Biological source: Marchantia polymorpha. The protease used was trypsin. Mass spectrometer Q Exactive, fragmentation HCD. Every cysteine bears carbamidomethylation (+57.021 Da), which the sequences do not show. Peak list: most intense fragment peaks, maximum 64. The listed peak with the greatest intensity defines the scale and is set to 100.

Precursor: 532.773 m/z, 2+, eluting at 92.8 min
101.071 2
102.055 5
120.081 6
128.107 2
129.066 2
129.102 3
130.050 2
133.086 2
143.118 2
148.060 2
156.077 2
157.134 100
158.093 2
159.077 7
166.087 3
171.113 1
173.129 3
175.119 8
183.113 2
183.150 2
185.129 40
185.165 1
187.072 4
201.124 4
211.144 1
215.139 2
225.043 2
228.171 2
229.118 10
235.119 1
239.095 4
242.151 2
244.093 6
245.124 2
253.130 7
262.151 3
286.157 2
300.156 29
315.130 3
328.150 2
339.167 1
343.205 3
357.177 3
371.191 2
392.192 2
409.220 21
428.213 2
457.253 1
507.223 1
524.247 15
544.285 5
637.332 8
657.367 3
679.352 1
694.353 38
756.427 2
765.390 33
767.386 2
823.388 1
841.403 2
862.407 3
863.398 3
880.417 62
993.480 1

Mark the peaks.
175.12 is y_1+; 262.15 is y_2+; 409.22 is y_3+; 524.25 is y_4+; 637.33 is y_5+; 694.35 is y_6+; 765.39 is y_7+; 880.42 is y_8+; 185.13 is b_2+; 300.16 is b_3+; 371.19 is b_4+; 428.21 is b_5+; 158.09 is y_1-NH3+; 245.12 is y_2-NH3+; 392.19 is y_3-NH3+; 507.22 is y_4-NH3+; 339.17 is y_6-NH3++; 862.41 is y_8-H2O+; 863.40 is y_8-NH3+; 157.13 is a_2+; 101.07 is internal AG-CO; 129.07 is internal AG; 143.12 is internal GL-CO; 159.08 is internal DA-CO; 171.11 is internal GL; 187.07 is internal DA; 201.12 is internal LD-CO; 229.12 is internal LD; 242.15 is internal AGL; 244.09 is internal DAG; 357.18 is internal LDAG; 120.08 is imm(F)

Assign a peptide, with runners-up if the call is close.
ALDAGLDFSR [99%]